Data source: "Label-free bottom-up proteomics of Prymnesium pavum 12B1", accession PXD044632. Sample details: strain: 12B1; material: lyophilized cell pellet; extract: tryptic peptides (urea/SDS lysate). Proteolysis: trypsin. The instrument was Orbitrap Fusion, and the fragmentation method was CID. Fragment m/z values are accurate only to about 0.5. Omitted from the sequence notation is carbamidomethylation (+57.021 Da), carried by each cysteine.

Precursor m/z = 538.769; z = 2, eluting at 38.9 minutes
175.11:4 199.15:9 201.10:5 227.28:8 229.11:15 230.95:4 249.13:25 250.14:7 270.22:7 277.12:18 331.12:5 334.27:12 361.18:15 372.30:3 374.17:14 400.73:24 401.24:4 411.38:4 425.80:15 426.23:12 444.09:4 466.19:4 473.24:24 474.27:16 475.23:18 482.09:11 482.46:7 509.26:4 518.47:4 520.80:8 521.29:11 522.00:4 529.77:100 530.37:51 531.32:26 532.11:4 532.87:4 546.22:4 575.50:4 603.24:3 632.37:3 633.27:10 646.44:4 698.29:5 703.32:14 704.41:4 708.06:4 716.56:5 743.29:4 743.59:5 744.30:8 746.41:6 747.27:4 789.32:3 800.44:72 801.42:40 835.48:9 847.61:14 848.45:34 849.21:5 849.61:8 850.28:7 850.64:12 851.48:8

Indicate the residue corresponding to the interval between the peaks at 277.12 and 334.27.
The observed gap, 57.15, agrees with the residue mass of glycine (G), 57.02.

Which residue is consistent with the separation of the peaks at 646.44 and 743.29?
With a residue mass of 97.05, proline (P) matches the gap of 96.85.

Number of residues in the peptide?
Residues: 10.

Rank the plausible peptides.
IYGPDPTTGR 0.99

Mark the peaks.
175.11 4 y1
199.15 9 ?
201.10 5 ?
227.28 8 ?
229.11 15 ?
230.95 4 ?
249.13 25 a2
250.14 7 ?
270.22 7 ?
277.12 18 b2
331.12 5 ?
334.27 12 b3
361.18 15 ?
372.30 3 ?
374.17 14 ?
400.73 24 y8²⁺
401.24 4 ?
411.38 4 ?
425.80 15 ?
426.23 12 ?
444.09 4 ?
466.19 4 ?
473.24 24 ?
474.27 16 ?
475.23 18 ?
482.09 11 ?
482.46 7 ?
509.26 4 ?
518.47 4 ?
520.80 8 ?
521.29 11 ?
522.00 4 ?
529.77 100 precursor-H2O²⁺
530.37 51 ?
531.32 26 ?
532.11 4 ?
532.87 4 ?
546.22 4 b5
575.50 4 ?
603.24 3 ?
632.37 3 ?
633.27 10 ?
646.44 4 y6
698.29 5 ?
703.32 14 ?
704.41 4 ?
708.06 4 ?
716.56 5 ?
743.29 4 y7
743.59 5 ?
744.30 8 b7
746.41 6 ?
747.27 4 ?
789.32 3 ?
800.44 72 y8
801.42 40 y8+i
835.48 9 ?
847.61 14 ?
848.45 34 ?
849.21 5 ?
849.61 8 ?
850.28 7 ?
850.64 12 ?
851.48 8 ?

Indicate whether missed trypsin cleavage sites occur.
No.

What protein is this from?
cysteine desulfurase (AB1Y20_012386, A0AB34IPJ2), residues 344 to 353.